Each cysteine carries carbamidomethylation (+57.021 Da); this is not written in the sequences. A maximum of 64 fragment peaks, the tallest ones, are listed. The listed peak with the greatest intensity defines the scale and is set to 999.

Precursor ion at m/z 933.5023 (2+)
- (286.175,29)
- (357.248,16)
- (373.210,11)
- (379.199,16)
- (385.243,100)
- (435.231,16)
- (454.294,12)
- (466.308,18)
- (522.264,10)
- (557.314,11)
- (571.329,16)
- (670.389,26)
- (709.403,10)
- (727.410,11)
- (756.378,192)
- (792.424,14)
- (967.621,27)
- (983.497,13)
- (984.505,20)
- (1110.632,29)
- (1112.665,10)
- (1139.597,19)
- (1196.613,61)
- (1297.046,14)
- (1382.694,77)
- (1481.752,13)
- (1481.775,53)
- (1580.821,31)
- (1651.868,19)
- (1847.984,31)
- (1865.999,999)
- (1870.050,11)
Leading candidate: TIAVVWGGVNIPHSPYR - 0.99
Formula: C87H132N24O22
Monoisotopic mass: 1864.9948 Da
Protein's organism: Mus musculus
Measured neutral mass: 1864.990 Da
Order not shown by the fragments: T1-I2, G8-V9, N10-I11, P12-H13, P15-R17
Labelled peaks: 1866.00 (parent) | 756.38 (y6) | 385.24 (b4) | 1382.69 (y12) | 1196.61 (y11) | 1481.78 (y13) | 1580.82 (y14) | 1110.63 (b11) | 286.18 (b3) | 670.39 (b6) | 1651.87 (y15) | 1139.60 (y10) | 435.23 (y3) | 357.25 (a4) | 983.50 (y8) | 727.41 (b7) | 522.26 (y4) | 709.40 (b7-H2O)

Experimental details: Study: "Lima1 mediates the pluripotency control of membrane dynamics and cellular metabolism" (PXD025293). The sample under study is from Mus musculus. Sample details: treatment: proximity-dependent biotinylation of Lima1 interactors; extract: anti-biotin antibody enrichment of biotinylated peptides. Enzyme: trypsin. The peptides were measured on timsTOF Pro. Fragment m/z values are singly charged equivalents where a charge could be assigned, and as recorded otherwise.